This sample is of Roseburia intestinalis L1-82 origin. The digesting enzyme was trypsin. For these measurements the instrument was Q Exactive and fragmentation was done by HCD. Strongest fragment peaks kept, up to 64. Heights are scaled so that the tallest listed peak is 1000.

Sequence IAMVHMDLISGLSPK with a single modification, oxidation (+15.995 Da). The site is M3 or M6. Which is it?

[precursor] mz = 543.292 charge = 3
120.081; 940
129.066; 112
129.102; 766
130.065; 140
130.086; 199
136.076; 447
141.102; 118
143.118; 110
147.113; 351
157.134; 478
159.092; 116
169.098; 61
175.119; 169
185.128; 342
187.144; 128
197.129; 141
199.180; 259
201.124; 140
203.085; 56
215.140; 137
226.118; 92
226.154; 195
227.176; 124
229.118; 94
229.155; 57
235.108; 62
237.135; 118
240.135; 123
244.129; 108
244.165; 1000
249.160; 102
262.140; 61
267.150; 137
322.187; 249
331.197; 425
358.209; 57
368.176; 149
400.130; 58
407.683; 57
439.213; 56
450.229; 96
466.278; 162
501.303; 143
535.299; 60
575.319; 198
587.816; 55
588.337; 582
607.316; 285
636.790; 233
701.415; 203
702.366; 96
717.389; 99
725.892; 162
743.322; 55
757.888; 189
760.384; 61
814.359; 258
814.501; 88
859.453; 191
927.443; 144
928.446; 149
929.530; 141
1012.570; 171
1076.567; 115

Localized to M6: IAMVHM[Oxidation]DLISGLSPK. A modification at M6 accounts for y11++ at 607.316 and y10 at 1076.567, whereas one at M3 does not.

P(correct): 99%
Interpreted peaks:
  147.113 y1 +K
  244.165 y2 +P
  331.197 y3 +S
  501.303 y5 +GL
  588.337 y6 +S
  701.415 y7 +I
  814.501 y8 +L
  929.530 y9 +D
  1076.567 y10 +M[Oxidation]
  607.316 y11++ +H
  757.888 y14++ +AMV
  185.128 b2 +IA
  814.359 b7
  407.683 b7++
  927.443 b8 +L
  129.102 y1-H2O
  130.086 y1-NH3
  226.154 y2-H2O
  1012.570 y10-CH4SO
  575.319 y11-CH4SO++
  725.892 y14-CH4SO++
  157.134 a2
  199.180 internal LI-CO
  201.124 internal IS
  203.085 internal AM
  227.176 internal LI
  229.118 internal DL
  237.135 internal VH
  368.176 internal MVH
  400.130 internal HM[Oxidation]D
  439.213 internal AMVH
  928.446 b8 13C